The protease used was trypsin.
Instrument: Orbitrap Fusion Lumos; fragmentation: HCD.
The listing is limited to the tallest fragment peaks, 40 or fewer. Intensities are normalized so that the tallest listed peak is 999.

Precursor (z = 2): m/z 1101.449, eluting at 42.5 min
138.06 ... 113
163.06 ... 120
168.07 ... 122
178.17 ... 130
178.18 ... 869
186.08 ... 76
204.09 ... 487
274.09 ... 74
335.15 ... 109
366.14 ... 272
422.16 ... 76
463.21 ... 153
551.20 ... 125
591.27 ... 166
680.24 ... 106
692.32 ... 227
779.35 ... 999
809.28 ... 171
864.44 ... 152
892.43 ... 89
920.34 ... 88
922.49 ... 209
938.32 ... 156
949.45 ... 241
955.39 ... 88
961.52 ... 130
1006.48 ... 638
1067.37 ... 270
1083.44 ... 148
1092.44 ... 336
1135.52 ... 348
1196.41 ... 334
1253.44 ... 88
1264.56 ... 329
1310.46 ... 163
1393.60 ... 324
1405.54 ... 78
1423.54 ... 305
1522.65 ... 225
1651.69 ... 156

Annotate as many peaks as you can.
y2 335.15, y3 463.21, y4 591.27, y5 692.32, y6 779.35, y7 892.43, y8 949.45, y9 1006.48, y10 1135.52, y11 1264.56, y12 1393.60, y13 1522.65, y14 1651.69, y16 2+ 955.39, b3 422.16, b4 551.20, b5 680.24, b6 809.28, b7 938.32, b8 1067.37, b9 1196.41, b10 1253.44, b11 1310.46, b12 1423.54, b12-H2O 1405.54, precursor-H2O 2+ 1092.44

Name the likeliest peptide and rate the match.
YEEEEEEEEGGISTQQC[+57.0215]R - 0.99

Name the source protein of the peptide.
Prickle-like protein 2 (Prickle2, Q80Y24, Mus musculus), residues 503 to 520.

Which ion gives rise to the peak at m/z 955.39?
For m/z 955.39, the assignment is y16 2+: the last 16 residues (EEEEEEEGGISTQQCR), charge 2+.

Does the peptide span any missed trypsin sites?
No missed sites.

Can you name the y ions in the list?
y2, y3, y4, y5, y6, y7, y8, y9, y10, y11, y12, y13, y14 and y16.